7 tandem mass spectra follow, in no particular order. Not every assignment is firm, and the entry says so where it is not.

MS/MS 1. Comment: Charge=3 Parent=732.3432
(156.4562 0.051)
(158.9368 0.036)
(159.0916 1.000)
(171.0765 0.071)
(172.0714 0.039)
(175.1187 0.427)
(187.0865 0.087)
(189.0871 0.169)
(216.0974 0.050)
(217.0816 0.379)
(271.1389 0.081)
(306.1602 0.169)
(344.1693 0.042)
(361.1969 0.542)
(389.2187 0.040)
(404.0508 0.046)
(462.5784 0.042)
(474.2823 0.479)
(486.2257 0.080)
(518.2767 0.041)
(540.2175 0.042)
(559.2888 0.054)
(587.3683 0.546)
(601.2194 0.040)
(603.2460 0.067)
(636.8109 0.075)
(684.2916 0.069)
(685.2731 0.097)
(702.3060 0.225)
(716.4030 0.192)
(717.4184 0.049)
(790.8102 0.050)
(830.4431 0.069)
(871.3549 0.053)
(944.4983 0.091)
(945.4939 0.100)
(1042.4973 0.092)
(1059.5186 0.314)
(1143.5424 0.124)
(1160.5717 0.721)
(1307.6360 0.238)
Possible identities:
1) TDSQGNVWFTDNNELLWR (confidence 0.99)
Explained peaks: 175.1187 y1; 361.1969 y2; 474.2823 y3; 587.3683 y4; 716.4030 y5; 830.4431 y6; 944.4983 y7; 1059.5186 y8; 1160.5717 y9; 1307.6360 y10; 217.0816 b2; 603.2460 b6; 702.3060 b7; 344.1693 y2-NH3; 1042.4973 y8-NH3; 1143.5424 y9-NH3; 684.2916 b7-H2O; 685.2731 b7-NH3; 871.3549 b8-NH3; 189.0871 a2; 172.0714 GN internal; 216.0974 SQ internal; 271.1389 GNV internal; 159.0916 immonium W; 945.4939 y7 iso1

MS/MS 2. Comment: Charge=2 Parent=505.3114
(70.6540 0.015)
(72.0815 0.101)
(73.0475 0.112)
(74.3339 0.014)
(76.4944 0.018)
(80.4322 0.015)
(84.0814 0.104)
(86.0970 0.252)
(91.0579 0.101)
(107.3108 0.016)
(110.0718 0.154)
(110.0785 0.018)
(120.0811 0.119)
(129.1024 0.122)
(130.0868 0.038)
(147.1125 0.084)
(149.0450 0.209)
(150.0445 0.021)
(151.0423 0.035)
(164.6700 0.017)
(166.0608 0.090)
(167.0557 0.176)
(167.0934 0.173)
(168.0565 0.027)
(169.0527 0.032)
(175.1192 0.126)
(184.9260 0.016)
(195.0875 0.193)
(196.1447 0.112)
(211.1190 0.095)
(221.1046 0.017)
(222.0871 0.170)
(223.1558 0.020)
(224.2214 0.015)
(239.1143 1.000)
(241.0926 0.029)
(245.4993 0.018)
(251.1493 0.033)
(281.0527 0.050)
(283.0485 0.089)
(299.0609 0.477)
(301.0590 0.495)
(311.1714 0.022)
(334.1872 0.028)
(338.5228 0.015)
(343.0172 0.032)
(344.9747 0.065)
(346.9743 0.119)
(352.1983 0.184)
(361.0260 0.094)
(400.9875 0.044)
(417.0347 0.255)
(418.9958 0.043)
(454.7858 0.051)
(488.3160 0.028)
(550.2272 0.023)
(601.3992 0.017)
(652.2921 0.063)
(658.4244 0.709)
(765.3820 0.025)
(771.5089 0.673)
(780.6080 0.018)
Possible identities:
1) THIGLSLLR (confidence 0.99)
Explained peaks: 175.1192 y1; 488.3160 y4; 601.3992 y5; 658.4244 y6; 771.5089 y7; 454.7858 y8^2+; 239.1143 b2; 352.1983 b3; 221.1046 b2-H2O; 334.1872 b3-H2O; 211.1190 a2; 223.1558 HI-CO internal; 251.1493 HI internal; 86.0970 immonium L/I; 110.0718 immonium H

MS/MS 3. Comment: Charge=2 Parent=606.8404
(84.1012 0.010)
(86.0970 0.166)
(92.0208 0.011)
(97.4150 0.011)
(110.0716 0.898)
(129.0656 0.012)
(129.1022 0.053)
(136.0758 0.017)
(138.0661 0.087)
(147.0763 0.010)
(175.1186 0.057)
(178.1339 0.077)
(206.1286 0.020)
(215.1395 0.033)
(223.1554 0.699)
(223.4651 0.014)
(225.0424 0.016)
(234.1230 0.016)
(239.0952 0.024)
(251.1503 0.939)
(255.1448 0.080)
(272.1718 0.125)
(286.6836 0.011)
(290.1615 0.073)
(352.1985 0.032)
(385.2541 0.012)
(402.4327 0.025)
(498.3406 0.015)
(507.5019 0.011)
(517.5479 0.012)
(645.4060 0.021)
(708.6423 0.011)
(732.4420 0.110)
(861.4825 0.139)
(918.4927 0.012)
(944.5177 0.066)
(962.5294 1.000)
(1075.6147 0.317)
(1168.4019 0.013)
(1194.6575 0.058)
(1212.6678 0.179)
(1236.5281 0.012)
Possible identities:
1) HLTESFIIPR (confidence 0.99)
Explained peaks: 175.1186 y1; 272.1718 y2; 385.2541 y3; 498.3406 y4; 645.4060 y5; 732.4420 y6; 861.4825 y7; 962.5294 y8; 1075.6147 y9; 251.1503 b2; 352.1985 b3; 255.1448 y2-NH3; 944.5177 y8-H2O; 223.1554 a2; 1212.6678 p; 215.1395 LT internal; 86.0970 immonium L/I; 110.0716 immonium H

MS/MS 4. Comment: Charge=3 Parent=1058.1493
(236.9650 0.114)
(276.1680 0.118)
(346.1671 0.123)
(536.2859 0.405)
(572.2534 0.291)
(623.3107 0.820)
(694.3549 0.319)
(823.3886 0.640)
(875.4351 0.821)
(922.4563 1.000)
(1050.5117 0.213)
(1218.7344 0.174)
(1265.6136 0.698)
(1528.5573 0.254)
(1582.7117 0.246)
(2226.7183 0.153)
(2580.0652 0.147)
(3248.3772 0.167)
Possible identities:
1) AIDRGNFTPEYMGEYYSQQVEASPYTR (confidence 0.90)
Explained peaks: 276.1680 y2; 536.2859 y4; 623.3107 y5; 694.3549 y6; 823.3886 y7; 922.4563 y8; 1050.5117 y9; 1265.6136 y11; 875.4351 b8

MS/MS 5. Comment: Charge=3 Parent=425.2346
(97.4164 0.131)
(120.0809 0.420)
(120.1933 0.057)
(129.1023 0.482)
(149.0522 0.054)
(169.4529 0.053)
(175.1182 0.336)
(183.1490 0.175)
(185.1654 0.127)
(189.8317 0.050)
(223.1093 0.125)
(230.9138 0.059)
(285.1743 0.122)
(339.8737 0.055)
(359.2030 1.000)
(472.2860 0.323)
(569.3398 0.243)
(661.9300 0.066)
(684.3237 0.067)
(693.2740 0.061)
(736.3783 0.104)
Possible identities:
1) FKLSDNPISPR (confidence 0.90)
Explained peaks: 175.1182 y1; 359.2030 y3; 472.2860 y4; 569.3398 y5; 285.1743 y5^2+; 120.0809 immonium F

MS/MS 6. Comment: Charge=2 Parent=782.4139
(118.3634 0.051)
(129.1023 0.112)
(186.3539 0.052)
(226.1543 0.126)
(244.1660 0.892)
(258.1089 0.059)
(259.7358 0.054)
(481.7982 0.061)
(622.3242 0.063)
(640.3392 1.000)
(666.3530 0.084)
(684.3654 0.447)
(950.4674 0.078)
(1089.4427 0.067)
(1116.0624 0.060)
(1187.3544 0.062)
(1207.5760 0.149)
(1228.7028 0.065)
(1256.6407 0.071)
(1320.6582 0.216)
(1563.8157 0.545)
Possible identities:
1) RLM[Oxidation]YQELQELPK (confidence 0.90)
Explained peaks: 244.1660 y2; 950.4674 b7; 1207.5760 b9; 1320.6582 b10; 129.1023 y1-H2O; 226.1543 y2-H2O; 1563.8157 p

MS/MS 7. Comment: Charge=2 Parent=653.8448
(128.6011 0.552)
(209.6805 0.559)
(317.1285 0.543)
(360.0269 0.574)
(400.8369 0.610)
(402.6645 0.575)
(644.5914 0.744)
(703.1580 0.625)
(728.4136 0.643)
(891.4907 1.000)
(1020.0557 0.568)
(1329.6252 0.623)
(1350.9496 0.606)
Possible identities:
1) MNAVYPVADAKK (confidence 0.60)
Explained peaks: 891.4907 y8; 317.1285 b3

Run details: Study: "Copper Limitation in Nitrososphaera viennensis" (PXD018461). The sample was prepared from Nitrososphaera viennensis EN76. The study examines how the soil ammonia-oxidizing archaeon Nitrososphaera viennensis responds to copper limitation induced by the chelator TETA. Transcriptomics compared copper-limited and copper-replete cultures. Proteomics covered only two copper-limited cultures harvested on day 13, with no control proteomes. Enzyme used for proteolysis: trypsin. Acquisition was done on Q Exactive Plus. The software merged each recognised isotope cluster into one peak at charge 1.